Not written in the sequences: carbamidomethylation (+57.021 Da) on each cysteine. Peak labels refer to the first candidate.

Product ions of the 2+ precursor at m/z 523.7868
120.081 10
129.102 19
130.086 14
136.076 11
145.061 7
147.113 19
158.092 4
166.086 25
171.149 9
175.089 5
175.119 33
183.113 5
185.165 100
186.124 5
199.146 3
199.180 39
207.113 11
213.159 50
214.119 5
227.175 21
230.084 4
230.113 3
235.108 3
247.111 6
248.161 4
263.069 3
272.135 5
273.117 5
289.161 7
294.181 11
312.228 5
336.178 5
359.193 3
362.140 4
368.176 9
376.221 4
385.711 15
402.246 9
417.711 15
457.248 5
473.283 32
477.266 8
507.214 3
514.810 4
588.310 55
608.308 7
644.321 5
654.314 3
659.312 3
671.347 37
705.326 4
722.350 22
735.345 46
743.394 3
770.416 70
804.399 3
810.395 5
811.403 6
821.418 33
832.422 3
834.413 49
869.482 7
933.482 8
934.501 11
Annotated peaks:
y1 +R: 175.119
y2 +N: 289.161
y3 +I: 402.246
y4 +A: 473.283
y5 +D: 588.310
y6 +M[Oxidation]: 735.345
y6 2+: 368.176
y7 +V: 834.413
y7 2+: 417.711
y8 +V: 933.482
b2 +LV: 213.159
b3 +V: 312.228
y1-NH3: 158.092
y2-NH3: 272.135
y6-CH4SO: 671.347
y6-CH4SO 2+: 336.178
y7-CH4SO: 770.416
y7-CH4SO 2+: 385.711
y8-CH4SO: 869.482
a2: 185.165
internal VV-CO: 171.149
internal VV: 199.146
internal VM[Oxidation]: 247.111
internal M[Oxidation]D: 263.069
internal VM[Oxidation]D: 362.140
Assignment: LVVM[Oxidation]DAINR
Confidence: secure
Mods: oxidation on M4 | Calculated mass: 1045.5590 Da | Explained intensity: 62% | Backbone bonds with an ion: 8 of 8 | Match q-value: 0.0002 | Neutral mass: 1045.559 Da | Residues whose order the peaks leave open: none

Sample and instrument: The sample: organism: Metallosphaera javensis and Candidatus Micrarchaeota ARM-1; material: whole cells; treatment: co-culture with symbiont ARM-1. Digest: trypsin. The spectra come from Orbitrap Exploris 480, and fragmentation was by HCD.